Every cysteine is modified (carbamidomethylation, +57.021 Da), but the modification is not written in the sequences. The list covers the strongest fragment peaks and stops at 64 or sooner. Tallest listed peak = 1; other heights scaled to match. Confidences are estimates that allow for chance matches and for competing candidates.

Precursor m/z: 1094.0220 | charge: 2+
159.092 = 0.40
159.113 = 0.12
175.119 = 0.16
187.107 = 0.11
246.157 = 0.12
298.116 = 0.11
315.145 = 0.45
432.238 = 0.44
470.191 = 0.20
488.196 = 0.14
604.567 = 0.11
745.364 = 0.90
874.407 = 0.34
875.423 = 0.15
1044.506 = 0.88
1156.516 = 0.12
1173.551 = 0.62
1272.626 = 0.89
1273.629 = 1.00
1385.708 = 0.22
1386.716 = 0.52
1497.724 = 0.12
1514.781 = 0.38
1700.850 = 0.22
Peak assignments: y(1)+ +R at 175.119 | y(2)+ +A at 246.157 | y(3)+ +W at 432.238 | y(6)+ +PTD at 745.364 | y(7)+ +E at 874.407 | y(9)+ +GL at 1044.506 | y(10)+ +E at 1173.551 | y(11)+ +V at 1272.626 | y(12)+ +I at 1385.708 | b(2)+ +SV at 187.107 | b(5)+ +DGE at 488.196 | y(10)-NH3+ at 1156.516 | b(5)-H2O+ at 470.191 | a(2)+ at 159.113 | WQ internal at 315.145 | imm(W) at 159.092 | y(11)+ iso1 at 1273.629
Top hit: SVDGEWQIVEGLEPTDWAR
Confidence: 99%
Molecular formula: C97H143N25O33
Mass error: +0.7 ppm
Matched intensity: 81%
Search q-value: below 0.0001
Neutral mass: 2186.029 Da
Stretches of unproven order: S1-V2, D3-E5, W6-Q7, G11-L12, P14-D16

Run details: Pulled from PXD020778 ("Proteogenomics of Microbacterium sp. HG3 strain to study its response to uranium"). The sample under study is from Microbacterium sp. Proteins were separated by SDS-PAGE, gel bands were excised and digested with trypsin, and peptides were analysed by nanoLC-MS/MS with a 180-min gradient on a Q Exactive HF. Conditions of this sample: strain: HG3. Proteins were subjected to digestion with trypsin. The instrument used was Q Exactive HF.